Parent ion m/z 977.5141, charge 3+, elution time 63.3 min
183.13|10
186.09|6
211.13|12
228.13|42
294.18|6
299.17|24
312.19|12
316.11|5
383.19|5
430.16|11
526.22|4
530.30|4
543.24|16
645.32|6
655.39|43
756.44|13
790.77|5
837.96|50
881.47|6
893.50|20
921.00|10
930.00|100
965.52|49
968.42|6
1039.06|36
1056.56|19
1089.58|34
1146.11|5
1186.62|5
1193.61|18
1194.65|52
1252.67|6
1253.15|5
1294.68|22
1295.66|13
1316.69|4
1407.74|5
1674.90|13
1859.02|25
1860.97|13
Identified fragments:
| m/z | ion |
|---|---|
| 655.39 | y7 |
| 756.44 | y8 +T |
| 893.50 | y9 +H |
| 1056.56 | y10 +Y |
| 1193.61 | y11 +H |
| 1294.68 | y12 +T |
| 1407.74 | y13 +I |
| 1674.90 | y16 +PGL |
| 837.96 | y16++ |
| 881.47 | y17++ +S |
| 1859.02 | y18 +P |
| 930.00 | y18++ |
| 965.52 | y19++ +A |
| 1039.06 | y20++ +F |
| 1089.58 | y21++ +T |
| 1146.11 | y22++ +L |
| 1194.65 | y23++ +P |
| 1316.69 | y25++ +ED |
| 228.13 | b2 +IN |
| 299.17 | b3 +A |
| 543.24 | b5 +ED |
| 921.00 | y18-H2O++ |
| 526.22 | b5-NH3 |
| 186.09 | internal NA |
| 294.18 | internal PLT-H2O |
| 312.19 | internal PLT |
| 316.11 | internal AED |
| 430.16 | internal NAED |
| 530.30 | internal PLTFA |
Proposed peptide: INAEDPLTFAPSPGLITHYHTPGGLGVR
Assignment confidence: near certain, 99%
Lower-ranked matches: -
Chemical formula: C133H204N36O39 | Mass error: +4.0 ppm | Bond coverage: 17 of 27 | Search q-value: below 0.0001 | Source protein: Biotin carboxylase (accC, Q57DK3) | Location: 338-365 | Organism: Brucella abortus | Stretches of unproven order: I1-N2, E4-D5, P13-L15, P22-R28

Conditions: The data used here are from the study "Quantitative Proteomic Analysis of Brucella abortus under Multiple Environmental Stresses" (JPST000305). organism=Brucella abortus. Brucella abortus was exposed for 3 h to seven single stresses (serum, nutrient starvation, acid/heat/salt/osmotic, peroxide/nitric oxide, oxygen deficiency, iron limitation, polymyxin B) and a combined multi-stress, then compared with a control grown in tryptic soy broth. Label-free proteomics quantified the proteome changes, with two biological and two technical replicates per condition. The sample: strain: 104-M; material: cells. Proteolysis was carried out with trypsin. MS used: Q Exactive.